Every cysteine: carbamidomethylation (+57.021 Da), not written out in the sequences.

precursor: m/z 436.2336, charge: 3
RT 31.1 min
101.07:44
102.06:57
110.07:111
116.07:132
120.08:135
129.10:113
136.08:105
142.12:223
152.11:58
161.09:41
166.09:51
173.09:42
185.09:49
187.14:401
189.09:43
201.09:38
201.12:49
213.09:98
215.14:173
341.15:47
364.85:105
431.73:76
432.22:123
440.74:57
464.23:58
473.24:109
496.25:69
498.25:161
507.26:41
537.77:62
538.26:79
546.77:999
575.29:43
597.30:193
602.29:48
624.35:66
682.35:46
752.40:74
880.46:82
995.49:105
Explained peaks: 166.09 is y1 +F, 496.25 is y4 +RSS, 624.35 is y5 +K, 752.40 is y6 +Q, 880.46 is y7 +Q, 440.74 is y7^2, 995.49 is y8 +D, 498.25 is y8^2, 546.77 is y9^2 +P, 364.85 is y9^3, 597.30 is y10^2 +T, 215.14 is b2 +IT, 431.73 is y7-H2O^2, 432.22 is y7-NH3^2, 537.77 is y9-H2O^2, 538.26 is y9-NH3^2, 187.14 is a2, 185.09 is internal-PD-CO, 213.09 is internal-PD, 341.15 is internal-PDQ, 101.07 is imm. Q, 120.08 is imm. F
Top candidate: ITPDQQKRSSF (0.99)
Modifications: none | Precursor error: +8.6 ppm | Explained intensity: 71% | Protein match: Ras-related protein Rab-8A (RAB8A, P61006) | Protein positions: 191-201 | Protein's organism: Homo sapiens | Stretches of unproven order: R8-S10

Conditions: Taxonomy: Homo sapiens. The sample: strain: HCT116; material: cells; extract: HLA class I bound peptides (immunoprecipitation); method: Q Exactive. Fragmentation technique: HCD.